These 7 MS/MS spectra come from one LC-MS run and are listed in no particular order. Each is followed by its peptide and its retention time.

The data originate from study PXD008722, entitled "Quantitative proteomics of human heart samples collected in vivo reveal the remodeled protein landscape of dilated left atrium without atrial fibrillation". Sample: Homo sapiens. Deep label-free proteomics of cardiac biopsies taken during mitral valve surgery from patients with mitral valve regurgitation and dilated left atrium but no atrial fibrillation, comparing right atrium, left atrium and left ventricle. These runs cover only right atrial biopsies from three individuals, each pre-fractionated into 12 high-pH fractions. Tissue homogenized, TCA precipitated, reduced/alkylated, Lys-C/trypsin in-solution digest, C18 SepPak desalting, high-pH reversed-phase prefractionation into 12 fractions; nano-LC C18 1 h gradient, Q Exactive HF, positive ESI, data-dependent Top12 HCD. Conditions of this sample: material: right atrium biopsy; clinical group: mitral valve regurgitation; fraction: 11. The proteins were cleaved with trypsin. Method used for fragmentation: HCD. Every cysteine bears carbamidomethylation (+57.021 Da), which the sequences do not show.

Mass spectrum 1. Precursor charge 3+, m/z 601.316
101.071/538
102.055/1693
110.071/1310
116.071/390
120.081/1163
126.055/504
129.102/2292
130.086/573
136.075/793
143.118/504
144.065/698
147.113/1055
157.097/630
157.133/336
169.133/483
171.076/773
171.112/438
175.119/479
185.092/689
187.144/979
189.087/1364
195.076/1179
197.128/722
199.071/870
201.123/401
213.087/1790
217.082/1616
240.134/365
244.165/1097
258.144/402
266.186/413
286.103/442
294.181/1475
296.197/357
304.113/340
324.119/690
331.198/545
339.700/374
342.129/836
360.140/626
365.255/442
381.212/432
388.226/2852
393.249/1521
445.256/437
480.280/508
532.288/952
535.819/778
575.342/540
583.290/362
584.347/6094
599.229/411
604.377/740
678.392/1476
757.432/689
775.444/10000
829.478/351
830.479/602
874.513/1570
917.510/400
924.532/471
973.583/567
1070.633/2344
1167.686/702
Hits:
1. [Acetyl]-TSESTSPPVVPPLHSPK, 99%
Peaks accounted for: y1 = 147.113; y2 = 244.165; y3 = 331.198; y6 = 678.392; y6++ = 339.700; y7 = 775.444; y7++ = 388.226; y8 = 874.513; y9 = 973.583; y10 = 1070.633; y10++ = 535.819; y11 = 1167.686; y11++ = 584.347; b1 = 144.065; b3 = 360.140; y1-H2O = 129.102; y1-NH3 = 130.086; y3-H2O++ = 157.097; y7-H2O = 757.432; y11-H2O++ = 575.342; b2-H2O = 213.087; b3-H2O = 342.129; a1 = 116.071; int. PV-CO = 169.133; int. ST-H2O = 171.076; int. SP = 185.092; int. ST = 189.087; int. PV = 197.128; int. SE-H2O = 199.071; int. SE = 217.082; int. SES-H2O = 286.103; int. PPV = 294.181; int. PVV = 296.197; int. SES = 304.113; int. SPPV = 381.212; int. PPVV = 393.249; int. PPLH = 445.256; int. PPLHS = 532.288; imm E = 102.055; imm H = 110.071
Retention time: 37.9 min

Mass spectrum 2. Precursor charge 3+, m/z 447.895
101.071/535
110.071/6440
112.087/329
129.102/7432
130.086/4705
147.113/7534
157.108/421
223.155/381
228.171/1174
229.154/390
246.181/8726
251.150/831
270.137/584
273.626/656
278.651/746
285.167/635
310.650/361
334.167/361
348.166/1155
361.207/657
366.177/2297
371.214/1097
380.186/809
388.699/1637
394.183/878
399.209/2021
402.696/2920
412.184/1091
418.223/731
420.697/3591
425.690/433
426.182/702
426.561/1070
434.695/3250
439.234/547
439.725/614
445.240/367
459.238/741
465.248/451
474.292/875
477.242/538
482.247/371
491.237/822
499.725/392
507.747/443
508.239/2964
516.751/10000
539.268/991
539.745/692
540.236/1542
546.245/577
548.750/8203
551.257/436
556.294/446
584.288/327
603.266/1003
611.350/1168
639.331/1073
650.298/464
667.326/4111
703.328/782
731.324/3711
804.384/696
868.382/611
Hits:
1. RQNM[Oxidation]GQHLDVK, 99%
Peaks accounted for: y1 = 147.113; y2 = 246.181; y3 = 361.207; y4 = 474.292; y5 = 611.350; b2 = 285.167; b3 = 399.209; b4 = 546.245; b4++ = 273.626; b5 = 603.266; b6 = 731.324; b7 = 868.382; b7++ = 434.695; b8++ = 491.237; b9++ = 548.750; y1-H2O = 129.102; y1-NH3 = 130.086; y2-H2O = 228.171; y2-NH3 = 229.154; b4-CH4SO = 482.247; b5-CH4SO = 539.268; b6-CH4SO = 667.326; b7-CH4SO = 804.384; b7-H2O++ = 425.690; b7-NH3++ = 426.182; b9-H2O++ = 539.745; b9-NH3++ = 540.236; a3 = 371.214; a6 = 703.328; parent-CH4SO+++ = 426.561; int. HL-CO = 223.155; int. HL = 251.150; int. HLD = 366.177; int. HLDV = 465.248; imm Q = 101.071; imm H = 110.071; imm R-NH3 = 112.087
Retention time: 6.8 min

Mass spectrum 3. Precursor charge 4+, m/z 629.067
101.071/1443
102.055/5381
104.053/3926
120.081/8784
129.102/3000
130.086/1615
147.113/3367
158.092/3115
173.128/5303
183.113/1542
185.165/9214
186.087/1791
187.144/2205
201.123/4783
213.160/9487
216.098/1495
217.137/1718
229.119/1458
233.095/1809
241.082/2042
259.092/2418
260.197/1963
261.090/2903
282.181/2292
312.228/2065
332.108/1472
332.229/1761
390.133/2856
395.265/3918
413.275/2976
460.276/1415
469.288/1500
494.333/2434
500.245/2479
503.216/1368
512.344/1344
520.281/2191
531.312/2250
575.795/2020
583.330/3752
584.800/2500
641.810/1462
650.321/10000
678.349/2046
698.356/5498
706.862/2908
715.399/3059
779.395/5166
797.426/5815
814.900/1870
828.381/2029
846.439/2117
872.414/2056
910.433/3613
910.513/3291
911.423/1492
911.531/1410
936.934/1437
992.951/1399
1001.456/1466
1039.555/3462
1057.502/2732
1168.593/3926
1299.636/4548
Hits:
1. VLVTVEEDDTIMEELVDNHGKK, 99%
Peaks accounted for: y1 = 147.113; y3 = 332.229; y4 = 469.288; y5 = 583.330; y6 = 698.356; y7 = 797.426; y8 = 910.513; y9 = 1039.555; y9++ = 520.281; y10 = 1168.593; y10++ = 584.800; y11 = 1299.636; y11++ = 650.321; y12++ = 706.862; y14++ = 814.900; y15++ = 872.414; y16++ = 936.934; y17++ = 1001.456; b2 = 213.160; b3 = 312.228; b4 = 413.275; b5 = 512.344; y1-H2O = 129.102; y1-NH3 = 130.086; y10-H2O++ = 575.795; y11-NH3++ = 641.810; y17-NH3++ = 992.951; b4-H2O = 395.265; b5-H2O = 494.333; a2 = 185.165; int. VT-CO = 173.128; int. VT-H2O = 183.113; int. VT = 201.123; int. VE = 229.119; int. ME-CO = 233.095; int. EE-H2O = 241.082; int. EE = 259.092; int. ME = 261.090; int. DDT = 332.108; int. MEE = 390.133; int. IMEE = 503.216; imm E = 102.055; imm M = 104.053
Retention time: 52.9 min

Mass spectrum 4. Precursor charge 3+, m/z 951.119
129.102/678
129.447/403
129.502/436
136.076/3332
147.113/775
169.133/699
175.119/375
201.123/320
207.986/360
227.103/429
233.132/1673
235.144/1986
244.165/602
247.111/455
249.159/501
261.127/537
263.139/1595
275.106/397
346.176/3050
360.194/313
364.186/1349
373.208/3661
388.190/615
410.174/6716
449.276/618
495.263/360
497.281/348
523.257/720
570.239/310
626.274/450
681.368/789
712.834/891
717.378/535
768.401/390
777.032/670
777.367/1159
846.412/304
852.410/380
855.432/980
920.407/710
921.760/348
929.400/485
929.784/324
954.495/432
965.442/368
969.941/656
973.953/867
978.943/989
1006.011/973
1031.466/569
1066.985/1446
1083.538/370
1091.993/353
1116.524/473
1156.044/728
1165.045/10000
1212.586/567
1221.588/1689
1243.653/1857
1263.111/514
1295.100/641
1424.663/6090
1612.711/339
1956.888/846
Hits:
1. YVM[Oxidation]LPVADQDQCIRHYEGSTVPEK, 99%
Peaks accounted for: y1 = 147.113; y3 = 373.208; y7 = 717.378; y8 = 846.412; y14++ = 852.410; y16++ = 973.953; y17++ = 1031.466; y18++ = 1066.985; y19++ = 1116.524; y20++ = 1165.045; y21++ = 1221.588; y22++ = 1295.100; b2 = 263.139; b3 = 410.174; b4 = 523.257; y1-H2O = 129.102; y16-NH3++ = 965.442; y20-H2O++ = 1156.044; y21-H2O++ = 1212.586; y22-CH4SO++ = 1263.111; b3-CH4SO = 346.176; a2 = 235.144; a4 = 495.263; parent-CH4SO+++ = 929.784; int. TV = 201.123; int. PE = 227.103; int. M[Oxidation]L-CO = 233.132; int. VM[Oxidation] = 247.111; int. M[Oxidation]L = 261.127; int. VM[Oxidation]L = 360.194; int. PVADQD = 626.274; imm Y = 136.076
Retention time: 39.1 min

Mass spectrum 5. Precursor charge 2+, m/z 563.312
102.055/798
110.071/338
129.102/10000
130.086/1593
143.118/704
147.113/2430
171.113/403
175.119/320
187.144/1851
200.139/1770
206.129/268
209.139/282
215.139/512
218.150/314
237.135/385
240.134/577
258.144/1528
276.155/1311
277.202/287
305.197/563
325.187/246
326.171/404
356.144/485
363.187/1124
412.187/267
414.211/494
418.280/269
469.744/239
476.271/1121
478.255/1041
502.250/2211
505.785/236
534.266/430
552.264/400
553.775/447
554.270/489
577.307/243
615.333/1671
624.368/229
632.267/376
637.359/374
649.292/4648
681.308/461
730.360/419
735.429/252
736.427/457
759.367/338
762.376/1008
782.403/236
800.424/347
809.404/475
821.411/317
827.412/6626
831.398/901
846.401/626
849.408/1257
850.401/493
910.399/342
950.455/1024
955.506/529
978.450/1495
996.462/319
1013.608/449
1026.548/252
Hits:
1. VAKPDLPEEK, 99%
Peaks accounted for: y1 = 147.113; y2 = 276.155; y4 = 502.250; y5 = 615.333; y6 = 730.360; y7 = 827.412; y7++ = 414.211; y8 = 955.506; y8++ = 478.255; y9 = 1026.548; b2 = 171.113; b6 = 624.368; y1-H2O = 129.102; y1-NH3 = 130.086; y2-H2O = 258.144; y7-H2O = 809.404; y8-NH3++ = 469.744; a2 = 143.118; int. PDL = 326.171; int. PEE = 356.144; int. PDLPE = 552.264; int. PDLPEE = 681.308; imm E = 102.055
Likely co-fragmented peptide: RTFEDISEK [z=2] - y3 = 363.187; y4 = 476.271; b4 = 534.266; b5 = 649.292; b6 = 762.376; b7 = 849.408; b8 = 978.450
Retention time: 16.5 min

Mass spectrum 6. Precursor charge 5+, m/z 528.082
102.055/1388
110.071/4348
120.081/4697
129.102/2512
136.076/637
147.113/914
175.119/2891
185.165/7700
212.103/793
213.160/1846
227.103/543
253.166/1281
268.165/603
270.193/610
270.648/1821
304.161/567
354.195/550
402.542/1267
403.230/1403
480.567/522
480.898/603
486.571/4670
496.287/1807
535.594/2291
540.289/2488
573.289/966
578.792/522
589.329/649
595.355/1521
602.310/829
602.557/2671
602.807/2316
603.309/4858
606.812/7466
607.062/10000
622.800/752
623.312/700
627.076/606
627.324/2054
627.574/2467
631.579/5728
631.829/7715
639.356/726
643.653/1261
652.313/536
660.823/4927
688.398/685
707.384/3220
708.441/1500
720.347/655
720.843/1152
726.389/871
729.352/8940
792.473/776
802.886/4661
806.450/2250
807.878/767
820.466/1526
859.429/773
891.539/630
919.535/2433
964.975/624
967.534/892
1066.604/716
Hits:
1. IVIRPEPNLFHDGREHSVHVER, 99%
Peaks accounted for: y1 = 175.119; y2 = 304.161; y3 = 403.230; y4 = 540.289; y4++ = 270.648; y5 = 639.356; y6 = 726.389; y10++ = 603.309; y10+++ = 402.542; y11++ = 660.823; y12++ = 729.352; y12+++ = 486.571; y13++ = 802.886; y13+++ = 535.594; y14++ = 859.429; y14+++ = 573.289; y16++ = 964.975; y16+++ = 643.653; b2 = 213.160; b6 = 708.441; b8 = 919.535; y11-NH3++ = 652.313; y12-H2O++ = 720.347; y12-NH3++ = 720.843; b12-H2O++ = 707.384; a2 = 185.165; a8 = 891.539; int. PN = 212.103; int. PE = 227.103; int. IR = 270.193; int. IRPE = 496.287; imm E = 102.055; imm H = 110.071; imm F = 120.081
Retention time: 28.9 min

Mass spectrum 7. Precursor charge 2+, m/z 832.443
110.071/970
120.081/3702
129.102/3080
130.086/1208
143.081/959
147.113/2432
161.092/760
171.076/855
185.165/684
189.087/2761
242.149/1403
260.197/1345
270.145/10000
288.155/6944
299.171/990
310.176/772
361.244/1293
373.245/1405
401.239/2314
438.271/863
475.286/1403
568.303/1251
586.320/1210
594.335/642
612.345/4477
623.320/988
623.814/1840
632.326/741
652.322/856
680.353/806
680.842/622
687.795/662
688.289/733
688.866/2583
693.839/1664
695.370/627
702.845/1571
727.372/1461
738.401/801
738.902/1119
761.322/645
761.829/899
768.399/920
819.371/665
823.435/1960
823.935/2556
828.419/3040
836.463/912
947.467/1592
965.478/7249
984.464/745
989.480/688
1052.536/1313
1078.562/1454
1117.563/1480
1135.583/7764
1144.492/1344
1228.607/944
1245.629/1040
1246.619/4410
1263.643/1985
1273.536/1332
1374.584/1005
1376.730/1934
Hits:
1. TSVIQGIHTDHNTLK, 99%
Peaks accounted for: y1 = 147.113; y2 = 260.197; y3 = 361.244; y4 = 475.286; y5 = 612.345; y6 = 727.372; y7 = 828.419; y8 = 965.478; y9 = 1078.562; y10 = 1135.583; y11 = 1263.643; y11++ = 632.326; y12 = 1376.730; y12++ = 688.866; y13++ = 738.401; b2 = 189.087; b3 = 288.155; b4 = 401.239; b6 = 586.320; b8 = 836.463; b10 = 1052.536; b12++ = 652.322; b13++ = 702.845; y1-H2O = 129.102; y1-NH3 = 130.086; y5-H2O = 594.335; y8-H2O = 947.467; y10-H2O = 1117.563; y11-H2O = 1245.629; y11-NH3 = 1246.619; y11-H2O++ = 623.320; y11-NH3++ = 623.814; y12-NH3++ = 680.353; b2-H2O = 171.076; b3-H2O = 270.145; b13-H2O++ = 693.839; a2 = 161.092; a4 = 373.245; parent-H2O++ = 823.435; parent-NH3++ = 823.935; int. IQ = 242.149; int. IQG = 299.171; imm H = 110.071; y13++ 13C = 738.902
Retention time: 22.7 min